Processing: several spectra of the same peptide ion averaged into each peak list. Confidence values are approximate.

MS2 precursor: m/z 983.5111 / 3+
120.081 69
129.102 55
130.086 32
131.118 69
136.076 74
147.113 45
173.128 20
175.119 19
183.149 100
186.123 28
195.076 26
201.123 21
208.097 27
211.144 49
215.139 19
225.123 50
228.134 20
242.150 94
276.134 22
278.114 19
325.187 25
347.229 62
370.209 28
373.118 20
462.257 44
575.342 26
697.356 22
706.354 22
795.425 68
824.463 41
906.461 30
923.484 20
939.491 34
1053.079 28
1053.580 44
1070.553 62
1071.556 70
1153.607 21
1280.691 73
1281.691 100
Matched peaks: 147.113 [y1]; 347.229 [y3]; 462.257 [y4]; 575.342 [y5]; 795.425 [y7]; 923.484 [y8]; 1070.553 [y9]; 1280.691 [y11]; 242.150 [b2]; 370.209 [b3]; 129.102 [y1-18]; 130.086 [y1-17]; 906.461 [y8-17]; 225.123 [b2-17]; 173.128 [internal-SL-28]; 183.149 [internal-PI-28]; 201.123 [internal-SL]; 211.144 [internal-PI]; 228.134 [internal-IN]; 276.134 [internal-FQ]; 325.187 [internal-PIN]; 706.354 [internal-PIFQGY]; 120.081 [immonium F]; 136.076 [immonium Y]; 1071.556 [y9 13C]; 1281.691 [y11 13C]
Match: LQQM(ox)NVDTRPINLEPIFQGYIDSLK
Probability: 90%
PTMs: oxidation on M4 | Explained intensity: 75% | Order taken from the database: L1-Q2, M4-E14, P15-I16, G19-Y20, S23-L24

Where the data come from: Sample: Homo sapiens. Fragmentation = HCD.